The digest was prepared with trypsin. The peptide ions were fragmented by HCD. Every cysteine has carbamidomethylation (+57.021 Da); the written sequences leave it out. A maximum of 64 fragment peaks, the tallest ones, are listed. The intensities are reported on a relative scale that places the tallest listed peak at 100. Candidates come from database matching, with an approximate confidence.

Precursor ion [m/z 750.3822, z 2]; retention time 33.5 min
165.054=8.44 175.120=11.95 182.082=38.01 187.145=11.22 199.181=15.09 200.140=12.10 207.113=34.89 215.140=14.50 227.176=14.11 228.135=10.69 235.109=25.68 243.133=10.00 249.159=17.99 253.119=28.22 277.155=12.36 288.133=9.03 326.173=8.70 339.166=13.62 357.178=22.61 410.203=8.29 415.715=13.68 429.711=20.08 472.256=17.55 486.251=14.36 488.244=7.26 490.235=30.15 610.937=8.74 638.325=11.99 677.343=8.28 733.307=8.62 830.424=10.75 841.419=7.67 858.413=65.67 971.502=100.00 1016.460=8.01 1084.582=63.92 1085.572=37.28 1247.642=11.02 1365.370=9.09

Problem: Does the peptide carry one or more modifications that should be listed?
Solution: Negative.

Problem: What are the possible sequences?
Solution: GVAHTTAGYLLYAY
Probability correct: 99%

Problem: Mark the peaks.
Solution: b10 at 971.502, b9 at 858.413, b11 at 1084.582, y1 at 182.082, y2 at 253.119, y2-18 at 235.109, b9^2 at 429.711, int. YL-28 at 249.159, int. LL-28 at 199.181, b10^2 at 486.251, int. LL at 227.176, int. YL at 277.155, a3 at 200.140, b7 at 638.325, b12 at 1247.642, a9 at 830.424, b3 at 228.135, b8-18 at 677.343